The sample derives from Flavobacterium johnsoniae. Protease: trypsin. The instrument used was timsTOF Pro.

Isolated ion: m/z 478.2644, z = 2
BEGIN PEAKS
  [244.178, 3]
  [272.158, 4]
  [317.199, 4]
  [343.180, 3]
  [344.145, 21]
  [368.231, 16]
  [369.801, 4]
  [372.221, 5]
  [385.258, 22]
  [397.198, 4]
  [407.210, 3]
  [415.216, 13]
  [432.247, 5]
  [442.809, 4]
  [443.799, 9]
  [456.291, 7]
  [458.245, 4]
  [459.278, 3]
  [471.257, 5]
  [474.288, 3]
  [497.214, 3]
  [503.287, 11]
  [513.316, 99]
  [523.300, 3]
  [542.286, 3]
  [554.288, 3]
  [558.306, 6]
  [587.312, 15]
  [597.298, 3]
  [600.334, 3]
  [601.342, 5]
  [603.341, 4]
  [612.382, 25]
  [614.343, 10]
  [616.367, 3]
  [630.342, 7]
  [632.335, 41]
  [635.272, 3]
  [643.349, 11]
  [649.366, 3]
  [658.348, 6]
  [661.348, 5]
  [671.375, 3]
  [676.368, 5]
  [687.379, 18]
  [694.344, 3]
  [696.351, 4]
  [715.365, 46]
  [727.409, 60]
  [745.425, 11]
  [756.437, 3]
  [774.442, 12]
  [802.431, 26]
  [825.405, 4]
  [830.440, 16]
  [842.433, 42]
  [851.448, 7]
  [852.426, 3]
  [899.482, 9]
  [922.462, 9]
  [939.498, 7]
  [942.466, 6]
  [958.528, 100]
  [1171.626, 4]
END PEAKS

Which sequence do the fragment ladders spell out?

Taking the precursor at m/z 478.2644 with its charge of 2+, we get a neutral mass of 954.514 Da.

y series, read from the C-terminus, starting from water plus a proton (19.018):
y 385.258: +366.240 = an unresolved gap
y 456.291: +71.033 = A
y 513.316: +57.025 = G
y 612.382: +99.066 = V
y 727.409: +115.027 = D
y 842.433: +115.024 = D
The last y ion falls 113.09 short of MH+, which corresponds to L/I

The steps fix LDDVGA{366.240}, where a mass stands for residues that they leave open. L stands for leucine or isoleucine, which have the same mass.

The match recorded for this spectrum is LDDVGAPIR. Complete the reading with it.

366.240 Da is PIR, whose residues add up to 366.238.
Whole peptide: calculated 954.513 Da, measured 954.514.

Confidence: 99%
Peak labels: 513.316 is y5+ | 727.409 is y7+ | 842.433 is y8+ | 612.382 is y6+ | 385.258 is y3+ | 344.145 is b3+ | 368.231 is y3-NH3+ | 456.291 is y4+ | 825.405 is y8-NH3+